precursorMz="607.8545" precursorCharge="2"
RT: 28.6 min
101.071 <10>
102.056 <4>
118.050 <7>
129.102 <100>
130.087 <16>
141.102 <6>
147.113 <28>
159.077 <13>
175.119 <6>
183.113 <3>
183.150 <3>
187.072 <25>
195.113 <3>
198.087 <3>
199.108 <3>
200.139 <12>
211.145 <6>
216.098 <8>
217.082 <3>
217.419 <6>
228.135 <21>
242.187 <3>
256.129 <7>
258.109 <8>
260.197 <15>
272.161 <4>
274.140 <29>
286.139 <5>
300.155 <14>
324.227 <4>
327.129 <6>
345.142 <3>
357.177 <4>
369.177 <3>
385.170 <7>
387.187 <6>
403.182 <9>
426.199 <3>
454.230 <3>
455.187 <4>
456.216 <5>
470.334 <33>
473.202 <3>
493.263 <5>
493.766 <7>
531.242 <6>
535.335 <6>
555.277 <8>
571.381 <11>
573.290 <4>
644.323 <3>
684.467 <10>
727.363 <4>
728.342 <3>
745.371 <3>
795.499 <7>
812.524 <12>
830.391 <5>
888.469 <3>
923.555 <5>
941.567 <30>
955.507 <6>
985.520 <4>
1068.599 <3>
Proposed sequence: SK(cm)EQLTPLIK [60%]
Precursor neutral mass: 1213.694 Da
Assignments: 147.11 (y1); 260.20 (y2); 470.33 (y4); 571.38 (y5); 684.47 (y6); 812.52 (y7); 941.57 (y8); 274.14 (b2); 403.18 (b3); 531.24 (b4); 644.32 (b5); 745.37 (b6); 955.51 (b8); 1068.60 (b9); 129.10 (y1-H2O); 130.09 (y1-NH3); 242.19 (y2-H2O); 795.50 (y7-NH3); 923.56 (y8-H2O); 256.13 (b2-H2O); 385.17 (b3-H2O); 727.36 (b6-H2O); 728.34 (b6-NH3); 183.15 (internal PL-CO); 199.11 (internal TP); 211.15 (internal PL); 258.11 (internal EQ); 324.23 (internal PLI); 101.07 (imm Q); 102.06 (imm E)

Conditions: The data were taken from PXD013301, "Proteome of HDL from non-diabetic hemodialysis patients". The sample under study is from Homo sapiens. The sample: material: HDL from plasma; clinical group: hemodialysis, non-diabetic. Digest: trypsin. Instrument: Q Exactive.